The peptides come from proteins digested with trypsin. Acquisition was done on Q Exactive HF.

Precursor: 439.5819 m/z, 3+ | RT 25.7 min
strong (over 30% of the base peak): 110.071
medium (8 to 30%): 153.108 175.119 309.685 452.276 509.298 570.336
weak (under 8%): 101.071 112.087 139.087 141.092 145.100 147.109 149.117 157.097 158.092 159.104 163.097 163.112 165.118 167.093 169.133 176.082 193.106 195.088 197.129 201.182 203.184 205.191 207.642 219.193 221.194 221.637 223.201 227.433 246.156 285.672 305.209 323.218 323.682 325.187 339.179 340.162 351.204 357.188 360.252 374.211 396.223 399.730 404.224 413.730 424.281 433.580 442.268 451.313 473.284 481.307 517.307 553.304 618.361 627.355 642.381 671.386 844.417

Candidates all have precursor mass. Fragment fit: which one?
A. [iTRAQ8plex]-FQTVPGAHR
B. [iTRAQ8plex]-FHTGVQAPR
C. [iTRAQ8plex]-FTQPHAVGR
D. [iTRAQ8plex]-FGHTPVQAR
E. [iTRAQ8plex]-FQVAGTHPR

Candidate D.

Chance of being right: 99%
Marked peaks:
- y1, 175.119
- y2, 246.156
- y3, 374.211
- y4, 473.284
- y5, 570.336
- y5++, 285.672
- y6, 671.386
- b1, 452.276
- b2, 509.298
- b3++, 323.682
- y1-NH3, 158.092
- y3-NH3, 357.188
- y5-NH3, 553.304
- b5-H2O++, 413.730
- a1, 424.281
- a2, 481.307
- a3, 618.361
- parent-H2O+++, 433.580
- int. GH-CO, 167.093
- int. PV-CO, 169.133
- int. GH, 195.088
- int. PV, 197.129
- int. PVQ, 325.187
- int. PVQA, 396.223
- imm(Q), 101.071
- imm(H), 110.071
- imm(R-NH3), 112.087